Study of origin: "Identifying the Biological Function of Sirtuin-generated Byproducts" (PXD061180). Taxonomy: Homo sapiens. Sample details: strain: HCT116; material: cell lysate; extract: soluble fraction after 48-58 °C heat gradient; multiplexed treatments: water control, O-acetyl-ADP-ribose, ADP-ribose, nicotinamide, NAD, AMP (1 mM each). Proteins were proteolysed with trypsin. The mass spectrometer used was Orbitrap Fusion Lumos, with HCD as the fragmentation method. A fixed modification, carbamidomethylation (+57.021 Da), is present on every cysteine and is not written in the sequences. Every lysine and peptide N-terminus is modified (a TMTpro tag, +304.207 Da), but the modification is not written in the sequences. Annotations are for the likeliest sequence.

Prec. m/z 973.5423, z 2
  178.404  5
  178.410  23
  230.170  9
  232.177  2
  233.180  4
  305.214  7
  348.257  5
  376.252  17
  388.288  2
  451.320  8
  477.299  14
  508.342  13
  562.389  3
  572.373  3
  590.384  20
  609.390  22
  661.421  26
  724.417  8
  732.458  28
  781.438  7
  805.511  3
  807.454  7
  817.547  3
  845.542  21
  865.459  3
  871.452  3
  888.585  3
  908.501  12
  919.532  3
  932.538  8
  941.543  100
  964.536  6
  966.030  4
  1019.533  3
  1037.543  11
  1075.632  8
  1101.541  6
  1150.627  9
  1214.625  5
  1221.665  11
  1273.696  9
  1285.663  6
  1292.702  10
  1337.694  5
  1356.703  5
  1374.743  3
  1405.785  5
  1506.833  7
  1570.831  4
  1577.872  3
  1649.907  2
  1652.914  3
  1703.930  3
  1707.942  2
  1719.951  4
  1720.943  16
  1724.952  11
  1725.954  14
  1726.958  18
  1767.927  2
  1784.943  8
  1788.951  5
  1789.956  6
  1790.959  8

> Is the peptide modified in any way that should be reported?
Yes: oxidation on M9.

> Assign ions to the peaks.
- y1, 451.32
- y2, 508.34
- y3, 609.39
- y4, 724.42
- y5, 871.45
- y7, 1101.54
- y8, 1214.63
- y9, 1285.66
- y10, 1356.70
- y12, 1570.83
- b1, 376.25
- b2, 477.30
- b3, 590.38
- b4, 661.42
- b5, 732.46
- b6, 845.54
- b8, 1075.63
- b10, 1337.69
- y5-CH4SO, 807.45
- y6-CH4SO, 908.50
- y7-CH4SO, 1037.54
- y8-CH4SO, 1150.63
- y9-CH4SO, 1221.67
- y10-CH4SO, 1292.70
- y11-CH4SO, 1405.79
- y12-CH4SO, 1506.83
- b3-H2O, 572.37
- b10-CH4SO, 1273.70
- b11-CH4SO, 1374.74
- a1, 348.26
- a3, 562.39
- a6, 817.55
- p-CH4SO++, 941.54
- p-H2O++, 964.54
- intact tag, 305.21

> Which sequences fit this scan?
ATLAALETM[+15.9949]DTGK, probability 99%

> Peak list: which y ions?
y1, y2, y3, y4, y5, y7, y8, y9, y10 and y12.

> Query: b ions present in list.
b1, b2, b3, b4, b5, b6, b8 and b10.

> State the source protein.
Retinaldehyde dehydrogenase 3 (ALDH1A3, P47895), residues 112 to 124.